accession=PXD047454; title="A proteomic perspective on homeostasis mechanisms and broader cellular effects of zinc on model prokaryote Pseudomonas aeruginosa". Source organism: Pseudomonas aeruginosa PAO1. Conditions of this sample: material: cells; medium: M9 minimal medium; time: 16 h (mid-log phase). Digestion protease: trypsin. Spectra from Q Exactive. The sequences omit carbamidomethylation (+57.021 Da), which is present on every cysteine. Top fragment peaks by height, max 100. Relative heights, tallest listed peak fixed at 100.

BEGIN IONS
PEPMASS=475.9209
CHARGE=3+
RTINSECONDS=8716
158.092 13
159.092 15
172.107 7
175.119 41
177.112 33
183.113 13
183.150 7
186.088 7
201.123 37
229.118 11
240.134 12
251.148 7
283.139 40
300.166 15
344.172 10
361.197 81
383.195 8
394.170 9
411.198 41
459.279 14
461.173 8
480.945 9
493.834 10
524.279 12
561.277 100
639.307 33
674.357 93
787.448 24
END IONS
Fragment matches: 175.119 [y1 +R], 361.197 [y2 +W], 561.277 [y4 +AE], 674.357 [y5 +I], 787.448 [y6 +I], 229.118 [b2 +ID], 383.195 [b4 +PG], 639.307 [b6 +QQ], 158.092 [y1-NH3], 344.172 [y2-NH3], 201.123 [a2], 186.088 [internal-GQ], 283.139 [internal-PGQ], 411.198 [internal-PGQQ], 524.279 [internal-PGQQI], 159.092 [imm(W)]
Likeliest peptide: IDPGQQIIAEWR
Confidence in the match: 0.99
PTMs: none
Calculated monoisotopic mass: 1424.7412 Da
Precursor error: -0.2 ppm
Share of listed intensity explained: 80%
Backbone bonds with an ion: 7 of 11
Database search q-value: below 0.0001
Protein match: Ubiquinol-cytochrome c reductase iron-sulfur subunit (PA4431, Q9HVY4)
Taxon: Pseudomonas aeruginosa
Neutral mass: 1424.741 Da
Order taken from the database: I1-D2, P3-G4, A9-E10